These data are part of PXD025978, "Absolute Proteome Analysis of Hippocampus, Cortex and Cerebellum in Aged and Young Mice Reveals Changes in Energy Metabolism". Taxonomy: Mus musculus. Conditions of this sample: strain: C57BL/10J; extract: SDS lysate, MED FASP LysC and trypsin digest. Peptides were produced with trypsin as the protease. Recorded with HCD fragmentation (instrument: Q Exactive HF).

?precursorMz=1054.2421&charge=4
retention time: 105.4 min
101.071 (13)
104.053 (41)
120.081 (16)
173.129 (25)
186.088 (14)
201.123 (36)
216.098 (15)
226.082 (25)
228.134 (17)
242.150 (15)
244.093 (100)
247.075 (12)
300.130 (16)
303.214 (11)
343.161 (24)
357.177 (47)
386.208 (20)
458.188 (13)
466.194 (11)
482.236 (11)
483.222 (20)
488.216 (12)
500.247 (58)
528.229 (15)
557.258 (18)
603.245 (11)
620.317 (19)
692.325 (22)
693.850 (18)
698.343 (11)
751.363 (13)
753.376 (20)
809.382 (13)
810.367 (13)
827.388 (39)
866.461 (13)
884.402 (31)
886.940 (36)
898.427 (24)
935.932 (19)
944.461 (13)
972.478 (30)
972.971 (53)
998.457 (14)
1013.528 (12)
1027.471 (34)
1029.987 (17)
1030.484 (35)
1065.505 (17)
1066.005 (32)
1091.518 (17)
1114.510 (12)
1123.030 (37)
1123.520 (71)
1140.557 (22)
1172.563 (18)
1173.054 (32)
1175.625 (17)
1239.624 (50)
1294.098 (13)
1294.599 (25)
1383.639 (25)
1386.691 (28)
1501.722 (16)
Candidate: SLGQNPTEAELQDMINEVDADGNGTIDFPEFLTM[Oxidation]MARK
Confidence: 60%
Alternative assignments: SLGQNPTEAELQDMINEVDADGNGTIDFPEFLTMM[Oxidation]ARK (confidence 40%)
Positional isomers that this scan does not fully resolve.
Observed mass: 4212.939 Da
Explained peaks, assuming the first:
101.071 (13) imm(Q)
104.053 (41) imm(M)
120.081 (16) imm(F)
173.129 (25) a2
186.088 (14) int. GQ
201.123 (36) b2
216.098 (15) int. QD-CO
226.082 (25) unknown
228.134 (17) int. IN
242.150 (15) int. LQ
244.093 (100) int. QD
247.075 (12) int. DM
300.130 (16) int. GQN
303.214 (11) y2
343.161 (24) int. NEV
357.177 (47) int. LQD
386.208 (20) b4
458.188 (13) int. NEVD
466.194 (11) unknown
482.236 (11) b5-H2O
483.222 (20) b5-NH3
488.216 (12) int. LQDM
500.247 (58) b5
528.229 (15) int. PTEAE
557.258 (18) unknown
603.245 (11) unknown
620.317 (19) y10^2+
692.325 (22) unknown
693.850 (18) y11^2+
698.343 (11) b7
751.363 (13) y12^2+
753.376 (20) y6
809.382 (13) b8-H2O
810.367 (13) b8-NH3
827.388 (39) b8
866.461 (13) y7
884.402 (31) unknown
886.940 (36) y15^2+
898.427 (24) b9
935.932 (19) unknown
944.461 (13) unknown
972.478 (30) y17^2+
972.971 (53) y17^2+ 13C
998.457 (14) unknown
1013.528 (12) y8
1027.471 (34) b10
1029.987 (17) y18^2+
1030.484 (35) y18^2+ 13C
1065.505 (17) y19^2+
1066.005 (32) y19^2+ 13C
1091.518 (17) unknown
1114.510 (12) y20-NH3^2+
1123.030 (37) unknown
1123.520 (71) b11-NH3
1140.557 (22) b11
1172.563 (18) y21^2+
1173.054 (32) unknown
1175.625 (17) y10-CH4SO
1239.624 (50) y10
1294.098 (13) y23^2+
1294.599 (25) y23^2+ 13C
1383.639 (25) b13
1386.691 (28) y11
1501.722 (16) y12